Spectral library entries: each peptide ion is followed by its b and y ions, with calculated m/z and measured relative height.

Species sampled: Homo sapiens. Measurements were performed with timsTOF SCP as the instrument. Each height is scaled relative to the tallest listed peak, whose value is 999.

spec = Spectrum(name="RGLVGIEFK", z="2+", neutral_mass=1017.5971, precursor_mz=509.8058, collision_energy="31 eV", moz=[725.430, 596.388, 872.499, 294.181, 426.282, 423.224, 327.214, 483.304, 593.329], abundance=[999, 780, 766, 656, 620, 583, 554, 299, 262], label=["b7", "b6", "b8", "y2", "b4", "y3", "b3", "b5", "y5"])

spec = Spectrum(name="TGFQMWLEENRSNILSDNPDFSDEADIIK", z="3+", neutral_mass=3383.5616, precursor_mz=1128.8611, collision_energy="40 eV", moz=[1011.473, 373.281, 953.959, 864.407, 853.901, 559.345, 839.894, 910.443, 1122.492, 434.203, 803.415, 1068.494, 751.323], abundance=[999, 602, 583, 478, 472, 422, 422, 366, 261, 230, 192, 62, 56], label=["b17++", "y3", "b16++", "b7", "b14++", "y5", "y15++", "b15++", "b9", "b4", "y7", "b18++", "b6"])

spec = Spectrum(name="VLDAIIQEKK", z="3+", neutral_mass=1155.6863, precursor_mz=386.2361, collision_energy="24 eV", moz=[472.774, 829.514, 645.393, 532.309, 328.187, 944.541, 758.477, 404.250, 399.224, 415.261], abundance=[999, 900, 739, 725, 718, 619, 584, 549, 401, 70], label=["y8++", "y7", "y5", "y4", "b3", "y8", "y6", "y3", "b4", "y7++"])

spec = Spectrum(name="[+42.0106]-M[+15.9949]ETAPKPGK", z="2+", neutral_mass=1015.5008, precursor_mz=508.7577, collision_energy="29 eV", moz=[526.335, 827.462, 597.372, 698.420, 301.187, 420.144, 319.096, 491.181, 429.282, 813.381], abundance=[999, 564, 498, 458, 347, 317, 252, 196, 161, 88], label=["y5", "y8", "y6", "y7", "y3", "b3", "b2", "b4", "y4", "b7"])

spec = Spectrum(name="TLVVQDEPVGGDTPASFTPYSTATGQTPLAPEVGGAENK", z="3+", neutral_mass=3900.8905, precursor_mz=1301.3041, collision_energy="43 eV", moz=[784.899, 486.243, 971.479, 591.312, 1311.643, 575.278, 900.442, 981.525, 518.257, 734.376, 656.361, 1095.040, 541.334, 261.156, 1044.516, 1038.547, 390.198, 413.276, 1095.568, 461.235, 785.404, 1212.090, 674.347, 1181.616, 1282.664, 1210.595, 147.113], abundance=[999, 929, 740, 719, 719, 692, 664, 664, 650, 650, 643, 594, 587, 566, 566, 559, 552, 524, 503, 496, 440, 426, 370, 342, 328, 245, 70], label=["y16++", "y10++", "y10", "y12++", "b13", "y6", "y9", "b9", "y5", "y15++", "b6", "y22++", "b5", "y2", "y21++", "b10", "y3", "b4", "b11", "y4", "b7", "y24++", "y7", "y12", "y13", "b12", "y1"])

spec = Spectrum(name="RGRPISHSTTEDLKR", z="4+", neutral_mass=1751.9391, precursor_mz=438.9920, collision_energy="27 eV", moz=[547.297, 587.297, 446.249, 611.818, 334.204, 402.733, 208.653, 303.214, 416.298, 862.463, 531.325, 949.495, 669.331, 761.415, 660.367, 475.251, 496.773], abundance=[999, 754, 748, 748, 718, 664, 586, 586, 544, 479, 443, 431, 389, 383, 359, 335, 227], label=["b10++", "y10++", "b8++", "b11++", "b6++", "b7++", "y3++", "y2", "y3", "y7", "y4", "y8", "b12++", "y6", "y5", "y8++", "b9++"])

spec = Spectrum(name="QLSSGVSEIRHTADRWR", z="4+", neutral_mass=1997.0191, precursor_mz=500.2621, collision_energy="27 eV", moz=[549.289, 316.667, 605.831, 763.403, 713.869, 835.430, 878.945, 597.815, 517.299, 259.153, 529.285, 804.411, 703.363], abundance=[999, 805, 651, 651, 577, 542, 531, 468, 337, 211, 154, 137, 120], label=["y8++", "y4++", "y9++", "y12++", "y11++", "y14++", "y15++", "b11++", "y3", "y3++", "b10++", "y6", "y5"])

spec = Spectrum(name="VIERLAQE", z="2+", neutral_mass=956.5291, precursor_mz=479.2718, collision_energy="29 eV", moz=[498.303, 276.119, 682.425, 616.341, 810.483, 858.468, 745.384], abundance=[999, 784, 762, 637, 548, 429, 163], label=["b4", "y2", "b6", "y5", "b7", "y7", "y6"])

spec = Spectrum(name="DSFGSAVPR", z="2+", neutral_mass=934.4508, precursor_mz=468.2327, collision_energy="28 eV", moz=[529.309, 272.172, 586.331, 371.240, 733.399, 442.277], abundance=[999, 677, 621, 606, 393, 268], label=["y5", "y2", "y6", "y3", "y7", "y4"])

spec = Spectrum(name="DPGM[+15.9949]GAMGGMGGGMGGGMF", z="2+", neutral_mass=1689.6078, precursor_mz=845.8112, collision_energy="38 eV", moz=[545.202, 297.127, 978.348, 770.296, 1015.379, 468.191, 656.253, 411.170, 1092.391, 676.243, 733.264, 790.286, 599.232, 417.144, 1280.453, 1035.369, 921.326, 1223.431, 1146.420, 901.336], abundance=[999, 735, 613, 571, 539, 534, 507, 476, 470, 460, 412, 296, 270, 248, 233, 196, 185, 143, 95, 53], label=["b6", "y2", "b11", "y9", "y12", "y5", "y7", "y4", "b13", "b7", "b8", "b9", "y6", "b4", "b15", "b12", "b10", "b14", "y13", "y10"])